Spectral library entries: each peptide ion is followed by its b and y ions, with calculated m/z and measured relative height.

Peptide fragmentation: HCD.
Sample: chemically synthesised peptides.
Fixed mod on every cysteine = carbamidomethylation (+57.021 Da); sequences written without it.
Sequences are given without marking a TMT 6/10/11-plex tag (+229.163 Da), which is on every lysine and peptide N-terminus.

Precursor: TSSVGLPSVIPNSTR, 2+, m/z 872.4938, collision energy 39
175.119|53 [y1+]
276.167|11 [y2+]
331.218|55 [b1+]
363.199|8 [y3+]
418.250|30 [b2+]
505.282|63 [b3+]
574.294|52 [y5+]
604.350|33 [b4+]
661.372|100 [b5+]
687.378|14 [y6+]
774.456|86 [b6+]
786.447|8 [y7+]
873.479|11 [y8+]
958.541|21 [b8+]
970.532|76 [y9+]
1057.609|15 [b9+]
1083.616|9 [y10+]
1140.637|28 [y11+]
1170.693|9 [b10+]
1239.706|10 [y12+]
1326.738|9 [y13+]
1413.770|15 [y14+]

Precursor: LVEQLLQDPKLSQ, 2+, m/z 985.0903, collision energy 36
147.076|7 [y1+]
343.254|40 [b1+]
442.323|25 [b2+]
571.365|32 [b3+]
699.424|36 [b4+]
704.450|5 [y4+]
801.503|100 [y5+]
811.998|10 [b10++]
812.508|39 [b5+]
868.540|8 [b11++]
912.056|4 [b12++]
916.530|12 [y6+]
925.592|18 [b6+]
1044.589|8 [y7+]
1053.651|7 [b7+]
1157.673|8 [y8+]
1168.677|40 [b8+]

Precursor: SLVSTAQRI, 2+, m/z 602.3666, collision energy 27
288.203|7 [y2+]
317.202|36 [b1+]
430.286|21 [b2+]
487.299|4 [y4+]
529.355|43 [b3+]
536.819|100 [b8++]
588.346|7 [y5+]
616.387|18 [b4+]
675.378|25 [y6+]
788.472|18 [b6+]
887.531|14 [y8+]
916.530|14 [b7+]

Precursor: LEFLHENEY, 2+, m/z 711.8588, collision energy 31
182.081|1 [y1+]
311.124|1 [y2+]
343.254|3 [b1+]
425.167|2 [y3+]
435.258|42 [b5++]
472.297|13 [b2+]
499.779|44 [b6++]
556.801|52 [b7++]
619.365|40 [b3+]
621.322|53 [b8++]
691.268|9 [y5+]
732.449|100 [b4+]
804.352|1 [y6+]
869.508|23 [b5+]
998.551|12 [b6+]
1112.594|1 [b7+]

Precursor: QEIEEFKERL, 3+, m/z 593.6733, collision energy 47
120.081|30 [immonium F]
132.102|4 [y1+]
288.203|23 [y2+]
358.229|55 [b1+]
417.246|4 [y3+]
461.290|4 [y5++]
487.271|100 [b2+]
525.811|3 [y6++]
590.332|5 [y7++]
600.355|27 [b3+]
646.874|2 [y8++]
681.887|3 [b7++]
711.396|3 [y9++]
729.398|25 [b4+]
746.408|8 [b8++]
858.441|16 [b5+]
921.572|4 [y5+]
1005.509|7 [b6+]
1179.657|7 [y7+]
1421.784|2 [y9+]

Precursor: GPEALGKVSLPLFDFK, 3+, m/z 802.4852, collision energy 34
287.192|15 [b1+]
376.276|82 [y1+]
498.292|8 [y6++]
513.287|18 [b3+]
523.344|90 [y2+]
556.347|36 [b7++]
584.324|15 [b4+]
605.882|38 [b8++]
638.371|26 [y3+]
649.398|90 [b9++]
697.408|18 [b5+]
705.940|77 [b10++]
754.466|15 [b11++]
785.440|31 [y4+]
811.008|15 [b12++]
826.513|5 [y10++]
855.024|10 [y11++]
884.542|8 [b13++]
898.524|10 [y5+]
911.566|5 [y12++]
942.056|51 [b14++]
947.084|10 [y13++]
995.576|100 [y6+]
1011.606|21 [y14++]
1015.590|10 [b15++]
1060.132|13 [y15++]
1108.660|13 [y7+]
1111.688|8 [b7+]
1195.692|23 [y8+]
1294.761|10 [y9+]
1297.788|5 [b9+]
1410.872|5 [b10+]

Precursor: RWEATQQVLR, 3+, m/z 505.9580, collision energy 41
175.119|100 [y1+]
193.639|17 [b1++]
194.139|3 [y3++]
286.679|4 [b2++]
288.203|24 [y2+]
351.200|30 [b3++]
372.722|13 [y6++]
386.271|13 [b1+]
386.719|8 [b4++]
387.271|28 [y3+]
437.243|19 [b5++]
501.272|52 [b6++]
515.330|33 [y4+]
565.301|42 [b7++]
565.801|45 [y9++]
572.351|1 [b2+]
614.835|4 [b8++]
643.389|25 [y5+]
701.393|10 [b3+]
744.436|21 [y6+]
772.430|4 [b4+]
815.473|19 [y7+]
873.478|6 [b5+]
944.516|8 [y8+]
1001.537|13 [b6+]
1129.595|5 [b7+]
1130.595|13 [y9+]

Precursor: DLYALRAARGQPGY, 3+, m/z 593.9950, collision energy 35
182.081|25 [y1+]
336.155|100 [y3+]
345.197|25 [b1+]
458.281|25 [b2+]
481.287|25 [b6++]
621.345|25 [b3+]
658.885|25 [b10++]
692.382|50 [b4+]
718.394|75 [y13++]